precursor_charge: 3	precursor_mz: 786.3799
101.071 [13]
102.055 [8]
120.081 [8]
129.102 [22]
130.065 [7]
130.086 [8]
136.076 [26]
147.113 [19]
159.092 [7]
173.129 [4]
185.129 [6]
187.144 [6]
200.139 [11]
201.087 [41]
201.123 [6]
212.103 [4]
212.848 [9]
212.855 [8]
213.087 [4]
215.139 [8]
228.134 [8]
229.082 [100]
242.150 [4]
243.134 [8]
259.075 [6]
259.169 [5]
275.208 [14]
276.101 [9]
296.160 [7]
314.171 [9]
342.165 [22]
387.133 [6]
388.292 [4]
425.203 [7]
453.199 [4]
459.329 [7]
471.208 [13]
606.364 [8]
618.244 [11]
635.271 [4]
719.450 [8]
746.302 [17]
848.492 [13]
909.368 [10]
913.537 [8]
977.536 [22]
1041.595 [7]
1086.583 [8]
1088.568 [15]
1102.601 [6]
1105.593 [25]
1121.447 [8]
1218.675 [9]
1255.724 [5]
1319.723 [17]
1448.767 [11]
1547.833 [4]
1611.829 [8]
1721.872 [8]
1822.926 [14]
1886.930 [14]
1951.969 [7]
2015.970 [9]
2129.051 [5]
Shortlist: {"[Acetyl]-SDLEMQYETLQEELM[Oxidation]ALKK": "medium"}
Measured neutral mass: 2356.118 Da
Assignments: {"immonium Y": 136.076, "y9": 1105.593, "y8": 977.536, "y1-H2O": 129.102, "y1": 147.113, "y11": 1319.723, "b6": 746.302, "y9-NH3": 1088.568, "y2": 275.208, "y7": 848.492, "immonium Q": 101.071, "y12": 1448.767, "b5": 618.244, "b7": 909.368, "y10": 1218.675, "y13": 1611.829, "y6": 719.450, "a1": 102.055, "y8-CH4SO": 913.537, "b9-H2O": 1121.447, "y14-H2O": 1721.872, "y1-NH3": 130.086, "y5": 606.364, "y4": 459.329, "y9-CH4SO": 1041.595, "y11-CH4SO": 1255.724, "y13-CH4SO": 1547.833, "y3": 388.292}

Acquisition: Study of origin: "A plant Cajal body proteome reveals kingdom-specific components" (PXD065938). Origin (species): Nicotiana benthamiana. Sample conditions: material: leaf; extract: streptavidin-enriched biotinylated proteins; treatment: biotin labelling; method: Q Exactive HF, top7; pooled peak list. The enzyme used for digestion was trypsin. Where isotope peaks gave a fragment's charge, it was converted to its singly charged m/z.